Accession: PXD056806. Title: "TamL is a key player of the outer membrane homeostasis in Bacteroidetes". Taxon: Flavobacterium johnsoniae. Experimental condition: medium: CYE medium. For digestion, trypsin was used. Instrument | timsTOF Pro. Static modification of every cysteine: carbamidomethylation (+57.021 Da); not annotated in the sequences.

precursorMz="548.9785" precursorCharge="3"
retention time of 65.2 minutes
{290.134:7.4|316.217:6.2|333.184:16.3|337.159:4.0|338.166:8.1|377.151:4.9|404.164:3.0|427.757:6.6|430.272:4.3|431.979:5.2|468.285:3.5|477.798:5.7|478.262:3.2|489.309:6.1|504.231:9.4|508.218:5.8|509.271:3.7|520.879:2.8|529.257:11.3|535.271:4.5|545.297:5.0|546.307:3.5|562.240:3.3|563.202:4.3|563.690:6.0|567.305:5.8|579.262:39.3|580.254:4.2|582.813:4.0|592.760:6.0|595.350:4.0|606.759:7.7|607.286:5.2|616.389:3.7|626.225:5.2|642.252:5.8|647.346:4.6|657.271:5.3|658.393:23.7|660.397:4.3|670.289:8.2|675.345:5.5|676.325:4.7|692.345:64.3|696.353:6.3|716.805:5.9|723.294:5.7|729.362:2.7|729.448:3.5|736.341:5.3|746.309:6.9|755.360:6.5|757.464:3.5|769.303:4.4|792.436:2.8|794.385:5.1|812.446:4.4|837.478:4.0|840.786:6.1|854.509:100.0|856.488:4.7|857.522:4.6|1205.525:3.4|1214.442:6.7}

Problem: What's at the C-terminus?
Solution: Residue: arginine (R).

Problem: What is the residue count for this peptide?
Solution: It contains 15 residues.

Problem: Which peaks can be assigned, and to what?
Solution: 854.509 y8, 692.345 b6, 579.262 b5, 658.393 y6, 338.166 b6-NH3^2, 290.134 b5^2, 427.757 y8^2, 545.297 y5, 430.272 y4, 337.159 b3, 837.478 y8-NH3, 468.285 y9-H2O^2, 757.464 y7, 562.240 b5-NH3

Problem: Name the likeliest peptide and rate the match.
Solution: AHQQNIVPVIDAALR
Chance of being right: 0.99

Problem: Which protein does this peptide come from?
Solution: tRNA N6-adenosine threonylcarbamoyltransferase (tsaD, A0A1M5IE53), residues 77 to 91.

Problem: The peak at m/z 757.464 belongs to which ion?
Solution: m/z 757.464 is due to y7, that is, the last 7 residues (VIDAALR), charge 1+.